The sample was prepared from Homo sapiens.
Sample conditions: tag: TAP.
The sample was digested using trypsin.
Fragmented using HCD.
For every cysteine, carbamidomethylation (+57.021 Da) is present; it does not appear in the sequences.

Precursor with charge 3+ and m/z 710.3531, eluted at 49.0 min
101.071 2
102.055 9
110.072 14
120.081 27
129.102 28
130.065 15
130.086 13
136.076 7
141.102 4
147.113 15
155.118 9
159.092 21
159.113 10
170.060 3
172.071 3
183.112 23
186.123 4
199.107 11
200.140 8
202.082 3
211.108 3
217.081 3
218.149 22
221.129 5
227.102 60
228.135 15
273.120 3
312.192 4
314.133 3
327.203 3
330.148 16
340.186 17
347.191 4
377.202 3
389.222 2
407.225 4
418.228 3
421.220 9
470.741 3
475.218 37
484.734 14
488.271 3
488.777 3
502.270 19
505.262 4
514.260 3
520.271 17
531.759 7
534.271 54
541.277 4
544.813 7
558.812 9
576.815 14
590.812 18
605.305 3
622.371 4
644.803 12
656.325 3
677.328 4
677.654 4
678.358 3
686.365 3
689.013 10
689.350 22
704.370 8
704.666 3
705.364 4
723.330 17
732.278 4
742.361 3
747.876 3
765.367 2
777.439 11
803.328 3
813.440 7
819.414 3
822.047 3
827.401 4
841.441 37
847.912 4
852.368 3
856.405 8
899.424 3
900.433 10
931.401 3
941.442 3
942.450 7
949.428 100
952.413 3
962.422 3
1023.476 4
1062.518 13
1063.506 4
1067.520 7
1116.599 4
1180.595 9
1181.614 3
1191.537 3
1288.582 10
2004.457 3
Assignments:
147.113,y1 +K
218.149,y2 +A
347.191,y3 +E
418.228,y4 +A
505.262,y5 +S
723.330,y7 +SM
852.368,y8 +E
949.428,y9 +P
475.218,y9++
1062.518,y10 +I
531.759,y10++
1191.537,y11 +E
644.803,y12++ +P
199.107,b2 +(+42.01)-VG
330.148,b3 +M
605.305,b5 +FK
704.370,b6 +V
841.441,b7 +H
421.220,b7++
1067.520,b9 +PE
534.271,b9++
1180.595,b10 +I
590.812,b10++
856.405,b15++
129.102,y1-H2O
130.086,y1-NH3
200.140,y2-H2O
931.401,y9-H2O
686.365,b6-H2O
847.912,b15-NH3++
813.440,a7
704.666,precursor-NH3+++
217.081,internal ES
227.102,internal PE
314.133,internal PES
340.186,internal PEI
102.055,imm(E)
110.072,imm(H)
120.081,imm(F)
Peptide: (+42.01)-VGMFKVHPEIPESMSAEAK - confident, 99%
Mods: acetylation on the N-terminus; Chemical formula: C94H149N23O29S2; Monoisotopic mass: 2128.0333 Da; Mass error: +2.0 ppm; Species: Homo sapiens; Observed mass: 2128.037 Da; Order not shown by the fragments: V1-G2, F4-K5, S13-M14